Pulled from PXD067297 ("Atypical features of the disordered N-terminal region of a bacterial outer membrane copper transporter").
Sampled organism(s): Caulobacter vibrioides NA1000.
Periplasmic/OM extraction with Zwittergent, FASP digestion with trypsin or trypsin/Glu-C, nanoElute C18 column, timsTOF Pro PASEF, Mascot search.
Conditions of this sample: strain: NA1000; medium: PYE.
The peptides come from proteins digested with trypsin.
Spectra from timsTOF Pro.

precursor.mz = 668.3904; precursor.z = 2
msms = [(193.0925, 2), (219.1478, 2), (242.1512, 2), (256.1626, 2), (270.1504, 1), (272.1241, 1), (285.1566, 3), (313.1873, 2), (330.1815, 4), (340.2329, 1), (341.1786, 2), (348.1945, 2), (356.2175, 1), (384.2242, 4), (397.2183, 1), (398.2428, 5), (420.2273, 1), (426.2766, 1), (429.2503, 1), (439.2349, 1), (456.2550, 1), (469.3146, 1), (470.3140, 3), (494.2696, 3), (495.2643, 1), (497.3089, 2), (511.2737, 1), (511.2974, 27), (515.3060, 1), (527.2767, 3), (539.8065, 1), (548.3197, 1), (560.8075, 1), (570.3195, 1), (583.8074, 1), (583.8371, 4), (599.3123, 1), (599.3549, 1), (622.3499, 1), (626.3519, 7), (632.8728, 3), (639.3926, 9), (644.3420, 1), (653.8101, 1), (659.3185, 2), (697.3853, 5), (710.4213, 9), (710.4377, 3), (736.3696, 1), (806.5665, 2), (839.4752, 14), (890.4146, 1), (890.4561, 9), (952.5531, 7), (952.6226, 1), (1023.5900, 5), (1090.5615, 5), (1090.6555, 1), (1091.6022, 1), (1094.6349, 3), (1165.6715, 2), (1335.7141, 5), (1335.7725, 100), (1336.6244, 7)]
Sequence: AVAAALEAKPPAAR (secure)
Modifications: none
Formula: C59H102N18O17
Mass error: -0.6 ppm
Share of listed intensity explained: 66%
Cleavages seen: 9 of 13
Protein: Triosephosphate isomerase (tpiA, Q9A733)
Protein's organism: Caulobacter vibrioides
Order not fixed by the main ion series: P10-R14
Assignments: 511.2974: y5; 639.3926: y6 +K; 710.4377: y7 +A; 839.4752: y8 +E; 952.5531: y9 +L; 1023.5900: y10 +A; 1094.6349: y11 +A; 1165.6715: y12 +A; 632.8728: y13^2 +V; 242.1512: b3 +AVA; 313.1873: b4 +A; 384.2242: b5 +A; 497.3089: b6 +L; 626.3519: b7 +E; 697.3853: b8 +A; 397.2183: y4-17; 494.2696: y5-17; 469.3146: a6; 1335.7725: precursor